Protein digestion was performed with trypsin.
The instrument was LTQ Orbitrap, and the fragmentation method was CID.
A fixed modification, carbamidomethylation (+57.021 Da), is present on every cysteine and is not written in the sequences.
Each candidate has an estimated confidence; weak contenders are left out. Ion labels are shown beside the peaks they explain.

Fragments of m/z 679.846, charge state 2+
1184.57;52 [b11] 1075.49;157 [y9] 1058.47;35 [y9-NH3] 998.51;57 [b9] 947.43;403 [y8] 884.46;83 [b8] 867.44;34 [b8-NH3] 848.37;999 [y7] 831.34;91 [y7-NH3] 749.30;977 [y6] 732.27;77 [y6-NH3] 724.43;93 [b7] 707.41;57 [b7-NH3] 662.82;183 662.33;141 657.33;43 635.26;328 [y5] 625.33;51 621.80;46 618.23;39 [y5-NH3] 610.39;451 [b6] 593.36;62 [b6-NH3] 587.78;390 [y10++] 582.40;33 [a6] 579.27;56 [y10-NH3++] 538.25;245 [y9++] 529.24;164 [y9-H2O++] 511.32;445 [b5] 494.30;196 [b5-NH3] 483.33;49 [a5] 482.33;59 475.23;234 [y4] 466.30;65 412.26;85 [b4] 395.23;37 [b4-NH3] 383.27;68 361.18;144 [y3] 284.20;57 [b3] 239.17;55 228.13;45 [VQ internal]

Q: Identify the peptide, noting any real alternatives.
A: ALVQVVNCNGER
Assignment confidence: 0.99